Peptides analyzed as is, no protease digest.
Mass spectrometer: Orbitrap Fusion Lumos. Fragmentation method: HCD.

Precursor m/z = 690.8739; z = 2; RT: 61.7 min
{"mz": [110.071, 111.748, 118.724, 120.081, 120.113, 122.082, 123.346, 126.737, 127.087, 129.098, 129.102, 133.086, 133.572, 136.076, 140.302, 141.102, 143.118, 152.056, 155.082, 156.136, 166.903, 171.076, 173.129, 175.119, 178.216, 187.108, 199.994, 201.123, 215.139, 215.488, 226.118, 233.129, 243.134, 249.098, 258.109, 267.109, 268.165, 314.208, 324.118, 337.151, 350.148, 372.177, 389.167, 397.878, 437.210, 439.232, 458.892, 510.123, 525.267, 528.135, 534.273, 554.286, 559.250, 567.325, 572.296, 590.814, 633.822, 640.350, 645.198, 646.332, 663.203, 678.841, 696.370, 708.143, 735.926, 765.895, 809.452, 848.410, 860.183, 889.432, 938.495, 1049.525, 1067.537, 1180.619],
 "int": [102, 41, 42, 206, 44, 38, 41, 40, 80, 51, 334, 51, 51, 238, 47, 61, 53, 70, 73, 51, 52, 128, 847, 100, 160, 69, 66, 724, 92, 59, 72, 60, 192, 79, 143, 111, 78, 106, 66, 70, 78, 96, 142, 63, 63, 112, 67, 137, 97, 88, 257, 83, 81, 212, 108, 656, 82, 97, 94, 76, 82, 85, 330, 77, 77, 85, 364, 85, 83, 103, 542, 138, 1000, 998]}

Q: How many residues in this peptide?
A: A total of 11 residues.

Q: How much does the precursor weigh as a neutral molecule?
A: It is 1379.733 Da, since (m/z − 1.00728) × 2 gives that value.

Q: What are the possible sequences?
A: TVIEELEKTYR, probability 99%

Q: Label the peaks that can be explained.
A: 136.076 -> immonium Y, 173.129 -> a(2), 175.119 -> y(1), 201.123 -> b(2), 215.139 -> internal IE-28, 243.134 -> internal IE, 314.208 -> b(3), 372.177 -> internal IEE, 439.232 -> y(3), 525.267 -> y(8)-18(2+), 534.273 -> y(8)(2+), 554.286 -> b(5)-18, 567.325 -> y(4), 572.296 -> b(5), 590.814 -> y(9)(2+), 640.350 -> y(10)(2+), 696.370 -> y(5), 809.452 -> y(6), 938.495 -> y(7), 1049.525 -> y(8)-18, 1067.537 -> y(8), 1180.619 -> y(9)

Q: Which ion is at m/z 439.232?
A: m/z 439.232 is y(3): the last 3 residues (TYR), charge 1+.